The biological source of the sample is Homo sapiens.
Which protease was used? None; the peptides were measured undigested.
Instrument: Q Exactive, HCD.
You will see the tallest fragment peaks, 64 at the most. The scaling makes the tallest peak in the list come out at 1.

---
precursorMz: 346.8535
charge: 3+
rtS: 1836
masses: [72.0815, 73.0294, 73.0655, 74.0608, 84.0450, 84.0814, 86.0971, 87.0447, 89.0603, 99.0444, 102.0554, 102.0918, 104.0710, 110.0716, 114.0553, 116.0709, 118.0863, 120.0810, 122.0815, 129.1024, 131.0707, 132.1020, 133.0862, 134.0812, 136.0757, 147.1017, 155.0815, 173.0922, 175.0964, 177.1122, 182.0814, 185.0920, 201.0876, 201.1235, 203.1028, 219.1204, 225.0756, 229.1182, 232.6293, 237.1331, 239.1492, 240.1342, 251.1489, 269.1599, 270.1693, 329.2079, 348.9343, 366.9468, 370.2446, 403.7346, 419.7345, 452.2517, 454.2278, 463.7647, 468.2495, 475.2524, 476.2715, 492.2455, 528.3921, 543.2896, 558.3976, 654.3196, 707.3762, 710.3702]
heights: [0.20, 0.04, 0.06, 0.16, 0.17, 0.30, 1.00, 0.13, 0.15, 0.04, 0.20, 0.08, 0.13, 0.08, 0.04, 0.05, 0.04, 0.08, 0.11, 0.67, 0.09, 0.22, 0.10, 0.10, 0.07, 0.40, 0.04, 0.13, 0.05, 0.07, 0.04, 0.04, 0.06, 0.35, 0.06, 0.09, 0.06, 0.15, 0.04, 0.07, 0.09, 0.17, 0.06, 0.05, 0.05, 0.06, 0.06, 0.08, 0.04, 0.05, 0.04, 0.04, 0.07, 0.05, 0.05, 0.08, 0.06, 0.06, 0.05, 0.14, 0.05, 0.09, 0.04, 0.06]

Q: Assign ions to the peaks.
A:
132.1020 → y1 +L
476.2715 → y4 +KES
710.3702 → y6 +YA
419.7345 → y7 2+ +K
201.0876 → b2 +AE
492.2455 → b4 +KY
454.2278 → b8 2+
201.1235 → y2-H2O
475.2524 → y8-H2O 2+
173.0922 → a2
84.0450 → immonium E-H2O
84.0814 → immonium K-NH3
86.0971 → immonium L/I
102.0554 → immonium E
136.0757 → immonium Y

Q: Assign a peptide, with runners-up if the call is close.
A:
1. AEKYAKESL 99%

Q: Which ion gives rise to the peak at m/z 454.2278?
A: m/z 454.2278 represents b8 2+, namely the first 8 residues (AEKYAKES), charge 2+.

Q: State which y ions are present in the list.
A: y1, y4, y6 and y7.